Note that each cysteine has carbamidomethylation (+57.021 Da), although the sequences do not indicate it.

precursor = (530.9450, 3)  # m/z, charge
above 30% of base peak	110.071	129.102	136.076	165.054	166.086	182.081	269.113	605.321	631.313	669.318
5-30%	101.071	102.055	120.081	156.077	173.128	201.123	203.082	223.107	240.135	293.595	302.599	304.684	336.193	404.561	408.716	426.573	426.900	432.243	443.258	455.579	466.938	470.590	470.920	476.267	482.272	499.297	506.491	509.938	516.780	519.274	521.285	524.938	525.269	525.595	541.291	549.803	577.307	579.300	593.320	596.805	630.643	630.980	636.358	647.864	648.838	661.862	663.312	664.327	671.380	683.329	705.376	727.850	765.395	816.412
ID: TRQLHEKTSQLSY
How sure: 0.99
Explained intensity: 38%
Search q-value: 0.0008
Protein match: Arginyl-tRNA--protein transferase 1 (ATE1, O95260)
Residues: 391-403
Taxon: Homo sapiens
Precursor neutral mass: 1589.813 Da
Residues the ladder does not order: T1-L4, K7-S9
Fragment annotation:
- 101.071: imm Q
- 102.055: imm E
- 110.071: imm H
- 136.076: imm Y
- 182.081: y1
- 269.113: y2
- 482.272: b4-NH3
- 499.297: b4
- 524.938: precursor-H2O 3+
- 525.269: precursor-NH3 3+
- 541.291: b9 2+
- 596.805: b10-NH3 2+
- 605.321: b10 2+
- 636.358: b5
- 661.862: b11 2+
- 705.376: b12 2+
- 765.395: b6

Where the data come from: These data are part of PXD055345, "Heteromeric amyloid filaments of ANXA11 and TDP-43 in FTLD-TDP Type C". The sample analysed here came from Homo sapiens. Conditions of this sample: material: prefrontal cortex, sarkosyl-insoluble filament extract; clinical group: FTLD-TDP type C; extract: sarkosyl-insoluble, chymotrypsin digest; fraction: 3. Cleaved with chymotrypsin. For these measurements the instrument was Q Exactive Plus and fragmentation was done by HCD.